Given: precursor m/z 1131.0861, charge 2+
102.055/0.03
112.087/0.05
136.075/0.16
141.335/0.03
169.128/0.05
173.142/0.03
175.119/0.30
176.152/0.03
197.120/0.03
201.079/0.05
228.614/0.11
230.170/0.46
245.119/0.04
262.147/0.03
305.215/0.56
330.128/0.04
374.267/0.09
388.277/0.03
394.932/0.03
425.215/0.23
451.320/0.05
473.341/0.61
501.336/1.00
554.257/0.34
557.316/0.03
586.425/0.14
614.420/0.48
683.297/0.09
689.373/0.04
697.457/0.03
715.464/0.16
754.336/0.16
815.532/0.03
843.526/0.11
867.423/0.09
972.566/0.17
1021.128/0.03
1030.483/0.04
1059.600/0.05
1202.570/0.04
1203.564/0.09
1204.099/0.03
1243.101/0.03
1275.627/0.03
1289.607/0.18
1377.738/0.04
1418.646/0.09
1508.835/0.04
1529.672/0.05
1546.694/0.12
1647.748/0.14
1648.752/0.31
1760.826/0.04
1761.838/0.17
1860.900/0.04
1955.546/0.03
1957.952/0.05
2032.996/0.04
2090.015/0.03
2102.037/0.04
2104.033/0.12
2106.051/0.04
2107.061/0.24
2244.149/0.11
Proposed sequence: [+304.2071]-PVLTQESATYIAEEYSR 99%
Modified residues: a TMTpro tag on the N-terminus
Calculated mass: 2260.1548 Da
Precursor mass error: +1.3 ppm
Intensity explained: 68%
Protein match: DNA replication licensing factor MCM3 (MCM3, P25205)
Location: 580-596
Protein's organism: Homo sapiens
Observed mass: 2260.158 Da
Order not fixed by the main ion series: P1-V2, A8-T9, Y15-S16
Fragment ions: 102.055 (E immonium), 112.087 (R-NH3 immonium), 136.075 (Y immonium), 175.119 (y1), 305.215 (whole tag), 330.128 (int(AEE)), 425.215 (y3), 473.341 (a2), 501.336 (b2), 554.257 (y4), 586.425 (a3), 614.420 (b3), 683.297 (y5), 697.457 (b4-H2O), 715.464 (b4), 754.336 (y6), 815.532 (a5), 843.526 (b5), 867.423 (y7), 972.566 (b6), 1030.483 (y8), 1059.600 (b7), 1202.570 (y10), 1289.607 (y11), 1418.646 (y12), 1529.672 (y13-NH3), 1546.694 (y13), 1647.748 (y14), 1760.826 (y15)

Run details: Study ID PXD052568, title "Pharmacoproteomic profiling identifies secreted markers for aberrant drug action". The sample originates from Homo sapiens. The study profiled the effects of 46 drugs and 8 tool compounds with different levels of liver-injury concern on the secretome of HepaRG hepatocyte-like cells, using TMT-based proteomics. Intracellular thermal proteome profiling was used to link dysregulated mechanisms to extracellular markers. Sample details: strain: HepaRG. Digest: trypsin.